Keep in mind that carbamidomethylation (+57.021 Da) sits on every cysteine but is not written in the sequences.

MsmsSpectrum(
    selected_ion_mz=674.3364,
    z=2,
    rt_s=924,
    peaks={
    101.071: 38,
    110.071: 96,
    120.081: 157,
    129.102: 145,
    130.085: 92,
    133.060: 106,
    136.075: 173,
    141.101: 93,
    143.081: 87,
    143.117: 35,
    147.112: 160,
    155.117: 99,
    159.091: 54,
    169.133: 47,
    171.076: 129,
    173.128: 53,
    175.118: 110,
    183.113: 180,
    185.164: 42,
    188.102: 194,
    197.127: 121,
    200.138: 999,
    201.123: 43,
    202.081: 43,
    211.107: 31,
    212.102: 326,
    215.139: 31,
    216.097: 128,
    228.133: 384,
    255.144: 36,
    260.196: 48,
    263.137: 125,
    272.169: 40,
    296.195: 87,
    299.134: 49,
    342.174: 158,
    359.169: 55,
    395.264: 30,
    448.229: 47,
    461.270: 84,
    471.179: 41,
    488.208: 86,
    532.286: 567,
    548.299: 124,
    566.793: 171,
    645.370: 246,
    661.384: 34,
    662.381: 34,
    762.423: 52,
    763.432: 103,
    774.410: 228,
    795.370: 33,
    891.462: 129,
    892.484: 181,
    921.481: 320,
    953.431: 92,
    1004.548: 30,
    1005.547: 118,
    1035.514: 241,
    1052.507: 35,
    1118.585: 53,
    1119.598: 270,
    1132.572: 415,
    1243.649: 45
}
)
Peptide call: NTPNFELPYPR
Confidence in the match: 99%
Chemical formula: C62H90N16O18 | Calculated mass: 1346.6619 Da | Error: -2.7 ppm | Intensity explained: 37% | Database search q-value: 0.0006 | Protein match: ABC transporter G family member 2 (abcG2, Q9NGP5) | Residues: 601-611 | Protein's organism: Dictyostelium discoideum
Ion assignments: 532.286 [y_4]; 1132.572 [y_9]; 921.481 [y_7]; 645.370 [y_5]; 1035.514 [y_8]; 774.410 [y_6]; 188.102 [a_2]; 136.075 [imm. Y]; 566.793 [y_9++]; 120.081 [imm. F]; 216.097 [b_2]; 175.118 [y_1]; 488.208 [int PNFE]; 359.169 [int PNF]; 272.169 [y_2]; 255.144 [y_2-NH3]
Likely co-fragmented peptide: NINLETLSSNIK [z=2] - 147.112 [y_1]; 228.133 [b_2]; 260.196 [y_2]; 342.174 [b_3]; 461.270 [y_4]; 548.299 [y_5]; 661.384 [y_6]

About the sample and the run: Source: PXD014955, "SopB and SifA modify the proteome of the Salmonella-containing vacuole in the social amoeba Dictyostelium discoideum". The study's record names Dictyostelium discoideum and Salmonella enterica subsp. enterica serovar Typhimurium str. 14028S. Conditions of this sample: fraction: gel slice 2. Protease: trypsin. Acquired on Q Exactive with HCD.